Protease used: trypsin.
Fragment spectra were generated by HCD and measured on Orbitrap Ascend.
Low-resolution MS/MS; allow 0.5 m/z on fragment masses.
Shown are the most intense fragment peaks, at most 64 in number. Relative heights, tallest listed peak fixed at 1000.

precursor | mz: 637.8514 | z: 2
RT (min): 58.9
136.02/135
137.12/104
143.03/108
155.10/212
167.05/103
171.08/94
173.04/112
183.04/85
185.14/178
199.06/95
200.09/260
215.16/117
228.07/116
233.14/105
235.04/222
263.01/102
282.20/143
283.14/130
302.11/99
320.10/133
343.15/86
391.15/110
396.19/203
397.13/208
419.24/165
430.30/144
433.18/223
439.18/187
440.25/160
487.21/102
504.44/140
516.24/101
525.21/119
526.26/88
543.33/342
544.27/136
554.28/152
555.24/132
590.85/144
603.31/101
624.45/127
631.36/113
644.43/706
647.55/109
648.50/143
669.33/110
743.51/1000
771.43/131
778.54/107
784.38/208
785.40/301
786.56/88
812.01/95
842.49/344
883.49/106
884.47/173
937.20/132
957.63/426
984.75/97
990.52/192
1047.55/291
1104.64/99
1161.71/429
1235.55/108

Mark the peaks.
185.14 [y1], 343.15 [y3], 430.30 [y4], 543.33 [y5], 644.43 [y6], 743.51 [y7], 842.49 [y8], 957.63 [y9], 1104.64 [y10], 1161.71 [y11], 171.08 [b2], 433.18 [b4], 631.36 [b6], 504.44 [a5], 544.27 [y5 isotope]

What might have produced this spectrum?
IGFDVVTLSGTR(+10)
Estimated confidence: very high

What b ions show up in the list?
b2, b4 and b6.

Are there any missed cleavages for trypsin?
No missed sites.